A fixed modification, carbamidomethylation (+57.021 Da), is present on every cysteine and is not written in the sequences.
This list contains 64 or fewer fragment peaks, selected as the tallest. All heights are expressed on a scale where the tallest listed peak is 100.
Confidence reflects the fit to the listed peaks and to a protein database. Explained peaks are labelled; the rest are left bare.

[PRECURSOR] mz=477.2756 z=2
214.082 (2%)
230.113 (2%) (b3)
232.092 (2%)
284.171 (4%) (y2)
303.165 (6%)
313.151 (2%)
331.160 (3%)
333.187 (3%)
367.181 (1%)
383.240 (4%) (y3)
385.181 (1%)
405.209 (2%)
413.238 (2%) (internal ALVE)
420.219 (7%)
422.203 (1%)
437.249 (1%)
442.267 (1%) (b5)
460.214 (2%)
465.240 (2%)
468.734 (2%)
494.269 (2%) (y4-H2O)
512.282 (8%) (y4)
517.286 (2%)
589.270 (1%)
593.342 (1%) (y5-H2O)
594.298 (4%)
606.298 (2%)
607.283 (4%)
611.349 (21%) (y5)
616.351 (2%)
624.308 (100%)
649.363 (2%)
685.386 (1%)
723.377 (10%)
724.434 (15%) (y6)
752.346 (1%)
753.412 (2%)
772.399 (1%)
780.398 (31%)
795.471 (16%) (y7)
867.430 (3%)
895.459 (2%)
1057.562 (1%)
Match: SAALVEVHK [0.99]
Modifications: none | Molecular formula: C42H72N12O13 | Explained intensity: 27% | Bonds covered: 6 of 8 | From protein: Heat shock 70 kDa protein 4 (Hspa4, Q61316) | Residues: 494-502 | Protein's organism: Mus musculus | Neutral mass: 952.537 Da | Stretches of unproven order: S1-A2, H8-K9

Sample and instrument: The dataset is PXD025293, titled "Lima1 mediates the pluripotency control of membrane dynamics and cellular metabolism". This one is from Mus musculus. The sample: treatment: proximity-dependent biotinylation of Lima1 interactors; extract: anti-biotin antibody enrichment of biotinylated peptides. Protease: trypsin. Acquired on timsTOF Pro. Fragment m/z values are singly charged equivalents where a charge could be assigned, and as recorded otherwise.